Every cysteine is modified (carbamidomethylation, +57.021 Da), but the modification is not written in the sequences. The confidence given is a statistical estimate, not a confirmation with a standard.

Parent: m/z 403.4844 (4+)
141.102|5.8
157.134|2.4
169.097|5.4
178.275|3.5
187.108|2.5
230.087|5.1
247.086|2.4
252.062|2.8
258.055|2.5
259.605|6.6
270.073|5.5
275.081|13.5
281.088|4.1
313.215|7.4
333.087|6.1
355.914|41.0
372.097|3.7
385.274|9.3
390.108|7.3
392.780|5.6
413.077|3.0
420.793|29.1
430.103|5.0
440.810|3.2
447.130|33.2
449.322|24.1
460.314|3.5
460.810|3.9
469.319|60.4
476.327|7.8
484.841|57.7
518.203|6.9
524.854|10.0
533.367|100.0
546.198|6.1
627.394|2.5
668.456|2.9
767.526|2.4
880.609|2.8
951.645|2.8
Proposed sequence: NCDGVPALVRLLRK [0.99]
PTMs: only the fixed ones
Monoisotopic mass: 1609.9086 Da
Share of listed intensity explained: 70%
Bonds covered: 7 of 13
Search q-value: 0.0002
Order taken from the database: N1-C2, V9-K14
Ions assigned: int. PA-CO = 141.10 | int. PA = 169.10 | a2 = 247.09 | b2-NH3 = 258.06 | b2 = 275.08 | int. CDG = 333.09 | y9+++ = 355.91 | b3-H2O = 372.10 | b3 = 390.11 | y6++ = 392.78 | b4-NH3 = 430.10 | y7-NH3++ = 440.81 | b4 = 447.13 | y7++ = 449.32 | y8-NH3++ = 476.33 | y8++ = 484.84 | a5 = 518.20 | y9-NH3++ = 524.85 | y9++ = 533.37 | b5 = 546.20 | y5-NH3 = 668.46 | y6-NH3 = 767.53 | y7-NH3 = 880.61 | y8-NH3 = 951.65

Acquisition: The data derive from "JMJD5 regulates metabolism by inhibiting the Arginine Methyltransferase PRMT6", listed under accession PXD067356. Organisms in this study: Homo sapiens and Mus musculus. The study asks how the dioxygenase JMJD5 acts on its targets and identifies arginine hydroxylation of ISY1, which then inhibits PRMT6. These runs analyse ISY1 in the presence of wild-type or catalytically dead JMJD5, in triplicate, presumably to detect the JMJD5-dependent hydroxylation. Digestion: trypsin. Fragmentation by HCD; spectra measured on Orbitrap Fusion Lumos.